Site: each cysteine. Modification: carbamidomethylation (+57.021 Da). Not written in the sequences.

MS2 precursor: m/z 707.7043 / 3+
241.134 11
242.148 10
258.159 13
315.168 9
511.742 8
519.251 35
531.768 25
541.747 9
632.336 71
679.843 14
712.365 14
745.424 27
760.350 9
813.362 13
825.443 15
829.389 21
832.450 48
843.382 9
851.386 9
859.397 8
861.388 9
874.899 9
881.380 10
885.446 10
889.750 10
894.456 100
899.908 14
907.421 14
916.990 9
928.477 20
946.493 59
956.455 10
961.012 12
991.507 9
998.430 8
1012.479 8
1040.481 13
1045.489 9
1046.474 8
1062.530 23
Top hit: AEAQILHANNLNSLLTNER
Probability correct: 90%
Modifications: none | Error: -3.0 ppm | Order not shown by the fragments: A1-E2, A3-N10, T16-R19
Peak annotations: int. QI = 242.15 | int. LNS = 315.17 | y_4 = 519.25 | b_10^2 = 531.77 | y_5 = 632.34 | y_6 = 745.42 | y_7 = 832.45 | y_16-NH3^2 = 916.99 | y_8-H2O = 928.48 | y_8 = 946.49 | y_17^2 = 961.01 | b_10 = 1062.53

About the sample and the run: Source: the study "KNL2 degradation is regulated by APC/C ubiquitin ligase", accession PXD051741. Organism(s): Arabidopsis thaliana. The sample: extract: IgG bead affinity purification, in-gel tryptic digest. The protein sample was treated with trypsin for digestion. Spectra were acquired on maXis.